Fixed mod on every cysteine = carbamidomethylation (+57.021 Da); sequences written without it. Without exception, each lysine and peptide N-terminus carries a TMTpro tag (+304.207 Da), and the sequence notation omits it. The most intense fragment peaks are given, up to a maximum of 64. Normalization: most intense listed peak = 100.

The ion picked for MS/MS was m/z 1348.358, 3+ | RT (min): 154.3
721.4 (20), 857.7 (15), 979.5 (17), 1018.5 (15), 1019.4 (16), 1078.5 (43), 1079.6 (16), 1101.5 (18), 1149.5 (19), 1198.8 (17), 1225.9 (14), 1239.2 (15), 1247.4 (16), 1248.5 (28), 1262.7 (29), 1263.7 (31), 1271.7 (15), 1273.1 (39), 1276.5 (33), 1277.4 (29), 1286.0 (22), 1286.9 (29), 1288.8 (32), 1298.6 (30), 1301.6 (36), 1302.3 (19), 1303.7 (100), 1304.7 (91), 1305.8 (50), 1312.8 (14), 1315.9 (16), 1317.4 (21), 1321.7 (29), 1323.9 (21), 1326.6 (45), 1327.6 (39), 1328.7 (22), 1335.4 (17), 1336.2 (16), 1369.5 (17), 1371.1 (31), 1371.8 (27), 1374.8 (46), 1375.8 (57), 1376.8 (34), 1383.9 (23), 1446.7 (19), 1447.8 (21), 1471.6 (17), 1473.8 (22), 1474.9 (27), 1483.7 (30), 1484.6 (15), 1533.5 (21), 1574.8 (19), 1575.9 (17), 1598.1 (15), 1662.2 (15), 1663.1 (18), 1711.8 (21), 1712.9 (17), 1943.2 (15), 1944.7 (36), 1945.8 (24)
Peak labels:
- 721.4: b4
- 979.5: y9
- 1078.5: y10 or b7
- 1149.5: b8
- 1262.7: b9
- 1286.0: b21++
- 1303.7: y12
- 1304.7: y12 M+1
- 1335.4: b22++
- 1371.1: b23++
- 1374.8: y13
- 1375.8: b10
- 1376.8: b10 M+1
- 1446.7: b11
- 1447.8: y27++
- 1473.8: y14
- 1483.7: y28++ or b25++
- 1574.8: y15
- 1575.9: y15 M+1
- 1662.2: y31++
- 1711.8: y16
- 1712.9: y16 M+1
Proposed sequence: EATDELDALLASLTENLIDHTVAPQVSSTSMITPR
Probability correct: 0.90
Elemental formula: C167[13C]7H289N43[15N]2O62S
Calculated monoisotopic mass: 4042.0741 Da
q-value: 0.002
Source protein: Band 4.1-like protein 5 (EPB41L5, Q9HCM4)
Location: 630-664

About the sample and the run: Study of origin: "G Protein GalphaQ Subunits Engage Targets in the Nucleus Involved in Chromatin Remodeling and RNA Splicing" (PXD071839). Source organism: Homo sapiens. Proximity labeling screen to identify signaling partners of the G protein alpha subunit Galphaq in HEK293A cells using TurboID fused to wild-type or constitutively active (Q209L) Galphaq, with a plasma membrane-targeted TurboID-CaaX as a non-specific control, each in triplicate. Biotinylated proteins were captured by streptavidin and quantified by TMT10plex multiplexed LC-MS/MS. Experimental condition: strain: HEK293A; material: cells; extract: streptavidin pulldown of biotinylated proteins; multiplexed conditions: Galphaq(Q209L)-TurboID, Galphaq(wild type)-TurboID, TurboID-CaaX control. Protease: trypsin. The instrument in this experiment was Orbitrap Fusion; ions were fragmented by CID. The fragment scans are low resolution (about ±0.5 m/z).